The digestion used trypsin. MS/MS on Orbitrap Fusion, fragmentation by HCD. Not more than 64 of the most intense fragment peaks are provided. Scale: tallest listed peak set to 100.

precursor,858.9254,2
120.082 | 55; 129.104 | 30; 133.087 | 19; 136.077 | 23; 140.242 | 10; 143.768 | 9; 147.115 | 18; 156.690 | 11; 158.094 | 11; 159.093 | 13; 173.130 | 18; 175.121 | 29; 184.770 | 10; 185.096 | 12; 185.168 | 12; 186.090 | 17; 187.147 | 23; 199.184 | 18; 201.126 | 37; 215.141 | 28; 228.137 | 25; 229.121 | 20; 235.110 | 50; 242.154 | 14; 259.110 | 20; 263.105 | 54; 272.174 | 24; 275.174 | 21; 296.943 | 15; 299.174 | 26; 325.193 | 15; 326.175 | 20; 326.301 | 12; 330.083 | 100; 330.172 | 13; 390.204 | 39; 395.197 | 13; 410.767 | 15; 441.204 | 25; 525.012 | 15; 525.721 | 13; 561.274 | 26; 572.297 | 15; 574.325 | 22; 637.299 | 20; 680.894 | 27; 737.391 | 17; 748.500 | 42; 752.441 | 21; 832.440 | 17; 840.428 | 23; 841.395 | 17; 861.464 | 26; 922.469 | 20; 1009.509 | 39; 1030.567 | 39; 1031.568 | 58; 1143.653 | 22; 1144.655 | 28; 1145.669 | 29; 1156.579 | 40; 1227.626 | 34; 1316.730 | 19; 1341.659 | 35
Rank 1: DFINAFSNAYALN[+0.9840]GAK (prob. 99%)
Backbone bonds with an ion: 11 of 15 | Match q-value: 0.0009 | Measured neutral mass: 1715.836 Da | Order not shown by the fragments: D1-F2, N8-A9, A11-L12, G14-A15
Assignments:
120.082: F immonium
263.105: b2
235.110: a2
1156.579: y11
390.204: y4
1009.509: y10
201.126: y2-NH3
1341.659: y13
1227.626: y12
129.104: y1-H2O
561.274: b5
299.174: INA internal
136.077: Y immonium
574.325: y6
275.174: y3
922.469: y9
147.115: y1
737.391: y7